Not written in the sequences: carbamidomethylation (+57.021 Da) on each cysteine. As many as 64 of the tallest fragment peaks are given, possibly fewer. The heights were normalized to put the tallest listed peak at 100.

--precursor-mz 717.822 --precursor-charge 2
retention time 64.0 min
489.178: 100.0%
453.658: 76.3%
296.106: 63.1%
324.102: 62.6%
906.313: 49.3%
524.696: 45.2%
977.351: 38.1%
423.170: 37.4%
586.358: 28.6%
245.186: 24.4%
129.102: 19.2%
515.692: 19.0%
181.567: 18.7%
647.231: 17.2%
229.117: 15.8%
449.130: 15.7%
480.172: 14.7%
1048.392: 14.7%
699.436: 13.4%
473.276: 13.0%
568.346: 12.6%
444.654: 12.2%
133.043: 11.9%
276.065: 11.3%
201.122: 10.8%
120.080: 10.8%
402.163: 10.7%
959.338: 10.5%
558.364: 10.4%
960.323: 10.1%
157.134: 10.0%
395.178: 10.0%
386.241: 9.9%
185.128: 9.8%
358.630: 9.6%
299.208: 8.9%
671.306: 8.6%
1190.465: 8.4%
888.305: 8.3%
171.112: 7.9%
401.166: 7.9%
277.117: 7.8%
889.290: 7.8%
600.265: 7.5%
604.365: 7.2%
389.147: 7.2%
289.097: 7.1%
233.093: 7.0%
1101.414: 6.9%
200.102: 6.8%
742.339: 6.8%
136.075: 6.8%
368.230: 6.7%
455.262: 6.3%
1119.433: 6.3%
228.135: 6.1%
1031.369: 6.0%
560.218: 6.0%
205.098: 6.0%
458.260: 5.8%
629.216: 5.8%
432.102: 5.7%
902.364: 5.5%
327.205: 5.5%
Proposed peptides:
* QCCPTSDGAAAAIL [almost certain]
Mods: only the fixed ones; Chemical formula: C57H95N17O22S2; Monoisotopic mass: 1433.6279 Da; Share of listed intensity explained: 28%; Observed mass: 1433.629 Da; Residues whose order the peaks leave open: Q1-C2, P4-T5, S6-D7
Explained peaks: 133.043 (imm(C(cam))), 245.186 (y2+), 289.097 (b2+), 327.205 (internal AAAI), 401.166 (internal PTSD), 432.102 (b3-NH3+), 449.130 (b3+), 586.358 (y7+), 629.216 (b5-H2O+), 647.231 (b5+), 888.305 (b8-H2O+), 889.290 (b8-NH3+), 906.313 (b8+), 959.338 (b9-H2O+), 960.323 (b9-NH3+), 977.351 (b9+), 1031.369 (b10-NH3+), 1048.392 (b10+), 1101.414 (b11-H2O+), 1119.433 (b11+), 1190.465 (b12+)

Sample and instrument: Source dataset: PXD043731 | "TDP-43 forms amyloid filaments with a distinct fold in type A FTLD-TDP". Taxon: Homo sapiens. The protease here was chymotrypsin. These are HCD spectra acquired on Orbitrap Eclipse.